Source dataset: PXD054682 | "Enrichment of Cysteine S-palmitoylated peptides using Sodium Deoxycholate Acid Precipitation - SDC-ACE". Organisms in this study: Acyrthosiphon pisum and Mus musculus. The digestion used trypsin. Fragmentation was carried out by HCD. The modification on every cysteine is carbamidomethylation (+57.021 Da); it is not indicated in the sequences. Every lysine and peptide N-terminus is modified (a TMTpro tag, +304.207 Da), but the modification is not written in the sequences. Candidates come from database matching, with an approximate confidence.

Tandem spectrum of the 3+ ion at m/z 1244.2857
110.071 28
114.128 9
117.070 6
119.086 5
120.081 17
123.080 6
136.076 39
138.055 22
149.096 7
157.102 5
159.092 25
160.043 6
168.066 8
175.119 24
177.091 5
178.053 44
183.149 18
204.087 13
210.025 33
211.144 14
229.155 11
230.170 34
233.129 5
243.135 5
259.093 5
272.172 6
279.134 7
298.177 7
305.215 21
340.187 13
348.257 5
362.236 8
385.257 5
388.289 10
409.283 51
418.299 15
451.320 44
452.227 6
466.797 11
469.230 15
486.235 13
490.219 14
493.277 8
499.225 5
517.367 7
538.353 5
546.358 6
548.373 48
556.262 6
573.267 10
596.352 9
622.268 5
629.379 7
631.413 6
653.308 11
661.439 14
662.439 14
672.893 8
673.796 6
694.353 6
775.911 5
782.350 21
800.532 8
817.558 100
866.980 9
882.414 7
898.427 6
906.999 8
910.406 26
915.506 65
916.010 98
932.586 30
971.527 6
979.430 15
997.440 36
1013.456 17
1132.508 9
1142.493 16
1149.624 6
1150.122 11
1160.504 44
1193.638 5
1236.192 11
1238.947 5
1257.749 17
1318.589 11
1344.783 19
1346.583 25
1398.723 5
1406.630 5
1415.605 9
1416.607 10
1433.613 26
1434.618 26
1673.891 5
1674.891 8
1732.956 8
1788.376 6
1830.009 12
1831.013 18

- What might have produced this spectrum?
  * GMCEQSYWSPLEEPPYQSPLDDPLRK [99%]

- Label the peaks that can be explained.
  immonium Y (136.076); immonium W (159.092); int PL-28 (183.149); int PL (211.144); int LE (243.135); int EE (259.093); int SPL (298.177); intact tag (305.215); int PLE (340.187); b1 (362.236); y4^2 (409.283); y1 (451.320); y5^2 (466.797); int PLEE (469.230); int PPYQ (486.235); b2 (493.277); int PPYQS (573.267); y8^2 (629.379); b3 (653.308); y9^2 (672.893); b4 (782.350); y4-17 (800.532); y4 (817.558); y12^2 (866.980); a5 (882.414); y13-17^2 (906.999); b5 (910.406); y13^2 (915.506); y13^2 13C (916.010); y5 (932.586); b6-18 (979.430); b6 (997.440); a7 (1132.508); b7-18 (1142.493); y17^2 (1149.624); y17^2 13C (1150.122); b7 (1160.504); y8 (1257.749); a8 (1318.589); y9 (1344.783); b8 (1346.583); b9-18 (1415.605); b9-18 13C (1416.607); b9 (1433.613); b9 13C (1434.618); y12 (1732.956); y13 (1830.009); y13 13C (1831.013)

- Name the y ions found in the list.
  y1, y4, y5, y8, y9, y12, y13 and y17.

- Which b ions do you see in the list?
  b1, b2, b3, b4, b5, b6, b7, b8 and b9.

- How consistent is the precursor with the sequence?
  Against the calculated m/z of 1244.2841, the error is +1.3 ppm.